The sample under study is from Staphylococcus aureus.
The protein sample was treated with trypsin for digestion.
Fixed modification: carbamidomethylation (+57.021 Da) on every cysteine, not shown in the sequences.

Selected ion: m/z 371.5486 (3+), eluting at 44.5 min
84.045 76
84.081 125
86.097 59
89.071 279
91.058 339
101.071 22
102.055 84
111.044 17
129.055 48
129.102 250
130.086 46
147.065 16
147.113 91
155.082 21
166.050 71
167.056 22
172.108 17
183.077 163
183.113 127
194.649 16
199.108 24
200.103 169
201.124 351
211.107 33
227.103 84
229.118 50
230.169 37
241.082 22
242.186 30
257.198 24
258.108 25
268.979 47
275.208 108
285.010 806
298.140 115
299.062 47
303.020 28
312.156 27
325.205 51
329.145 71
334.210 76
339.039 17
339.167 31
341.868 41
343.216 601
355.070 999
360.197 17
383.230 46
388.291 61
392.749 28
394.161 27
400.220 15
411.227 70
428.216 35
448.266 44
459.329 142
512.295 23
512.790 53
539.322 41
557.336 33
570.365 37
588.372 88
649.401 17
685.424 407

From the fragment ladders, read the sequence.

With a charge of 3+, the precursor at m/z 371.5486 amounts to 1111.624 Da as a neutral molecule.

Here is the y series, read from the C-terminus and starting from water plus a proton (19.018):
y1 147.113: +128.095 = K
y2 275.208: +128.095 = K
y3 388.291: +113.083 = L/I
y4 459.329: +71.038 = A
y5 588.372: +129.043 = E
y6 685.424: +97.052 = P
Interval from the last y ion to the full peptide (MH+): 427.21 = a gap (residues unknown)

b ions: N-terminus first, starting mass one proton (1.007):
b2 200.103: +199.096 = possibly A + Q (order not shown)
b3 329.145: +129.042 = E
b4 428.216: +99.071 = V

These singly charged ions give only part of the sequence: <199.096>EVPEALKK. Mass does not tell L from I, so L stands for either.

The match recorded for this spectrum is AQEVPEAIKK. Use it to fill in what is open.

Gap 199.096 -> AQ (199.096)
Peptide mass: 1111.624 Da (calculated).

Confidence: secure
Fragment annotation: 84.045 = Imm-E-H2O; 84.081 = Imm-K-NH3; 86.097 = Imm-L/I; 101.071 = Imm-Q; 102.055 = Imm-E; 129.102 = y1-H2O; 130.086 = y1-NH3; 147.113 = y1; 172.108 = a2; 183.077 = b2-NH3; 194.649 = y3++; 200.103 = b2; 230.169 = y4++; 257.198 = y2-H2O; 275.208 = y2; 298.140 = internal PEA; 329.145 = b3; 334.210 = y6-H2O++; 343.216 = y6++; 388.291 = y3; 392.749 = y7++; 400.220 = a4; 411.227 = internal PEAI; 428.216 = b4; 448.266 = y8-H2O++; 459.329 = y4; 512.295 = y9-H2O++; 512.790 = y9-NH3++; 539.322 = internal PEAIK; 570.365 = y5-H2O; 588.372 = y5; 685.424 = y6